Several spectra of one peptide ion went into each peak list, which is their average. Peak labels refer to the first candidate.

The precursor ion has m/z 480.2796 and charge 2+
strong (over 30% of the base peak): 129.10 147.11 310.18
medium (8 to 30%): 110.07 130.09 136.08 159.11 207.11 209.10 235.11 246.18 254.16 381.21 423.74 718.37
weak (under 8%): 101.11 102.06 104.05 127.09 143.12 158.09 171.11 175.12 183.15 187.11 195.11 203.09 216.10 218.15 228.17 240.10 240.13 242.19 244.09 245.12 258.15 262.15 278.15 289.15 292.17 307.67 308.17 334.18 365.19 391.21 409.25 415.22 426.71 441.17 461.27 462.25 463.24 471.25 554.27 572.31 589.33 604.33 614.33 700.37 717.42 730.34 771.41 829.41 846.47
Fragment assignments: 147.11 [y1]; 461.27 [y4]; 589.33 [y5]; 718.37 [y6]; 846.47 [y7]; 423.74 [y7 2+]; 242.19 [b2]; 700.37 [b6]; 129.10 [y1-H2O]; 130.09 [y1-NH3]; 415.22 [y7-NH3 2+]; 101.11 [Imm-K]; 102.06 [Imm-E]
Likeliest peptide: LKEQSNIK
Est. probability: 99%
PTMs: none
Chemical formula: C41H74N12O14
Monoisotopic mass: 958.5447 Da
From protein: Putative glycosyltransferase WbbK (wbbK, P37751)
Location: 223-230

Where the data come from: Sample: Escherichia coli. Ion dissociation was performed by HCD.